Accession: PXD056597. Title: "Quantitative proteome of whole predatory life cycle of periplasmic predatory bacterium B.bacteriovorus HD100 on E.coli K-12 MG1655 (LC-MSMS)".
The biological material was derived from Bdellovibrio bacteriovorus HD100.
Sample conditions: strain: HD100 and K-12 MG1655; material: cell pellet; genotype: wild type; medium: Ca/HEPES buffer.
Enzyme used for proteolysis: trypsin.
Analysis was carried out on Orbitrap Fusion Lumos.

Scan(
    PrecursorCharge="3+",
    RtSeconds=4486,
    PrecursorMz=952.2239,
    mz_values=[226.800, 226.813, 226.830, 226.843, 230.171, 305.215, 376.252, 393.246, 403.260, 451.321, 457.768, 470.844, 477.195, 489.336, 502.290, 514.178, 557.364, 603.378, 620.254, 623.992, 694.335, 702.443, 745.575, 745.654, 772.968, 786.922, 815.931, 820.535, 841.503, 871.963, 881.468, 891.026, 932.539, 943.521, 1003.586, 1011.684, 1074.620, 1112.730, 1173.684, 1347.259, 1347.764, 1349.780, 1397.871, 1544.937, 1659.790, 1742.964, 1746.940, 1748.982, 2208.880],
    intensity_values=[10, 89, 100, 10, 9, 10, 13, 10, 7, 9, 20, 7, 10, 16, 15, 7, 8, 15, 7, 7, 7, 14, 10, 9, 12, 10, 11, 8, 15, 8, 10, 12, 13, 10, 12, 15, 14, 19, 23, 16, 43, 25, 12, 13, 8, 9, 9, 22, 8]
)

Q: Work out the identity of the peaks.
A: {"305.215": "tag ion", "376.252": "b1", "451.321": "y1", "489.336": "b2", "603.378": "b3", "702.443": "b4", "772.968": "y9++", "786.922": "b12++", "841.503": "y10++", "871.963": "b14++", "891.026": "y11++", "932.539": "b6", "1003.586": "b7", "1011.684": "y4", "1074.620": "b8", "1112.730": "y5", "1173.684": "b9", "1397.871": "y8", "1544.937": "y9", "1742.964": "b14"}

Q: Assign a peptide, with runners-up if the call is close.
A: (+304.21)-ALNVTEAAVHFDGITAGK(+304.21)K(+304.21)
Confidence: very strong
Could also be: none

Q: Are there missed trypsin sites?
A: Yes; the enzyme missed 1, after K18.

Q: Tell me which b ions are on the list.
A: b1, b2, b3, b4, b6, b7, b8, b9, b12 and b14.

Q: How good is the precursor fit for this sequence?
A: Calculated m/z: 952.2251; error: -1.2 ppm.

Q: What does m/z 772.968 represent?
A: The identity of the m/z 772.968 peak is y9++: the last 9 residues (FDGITAGKK), charge 2+.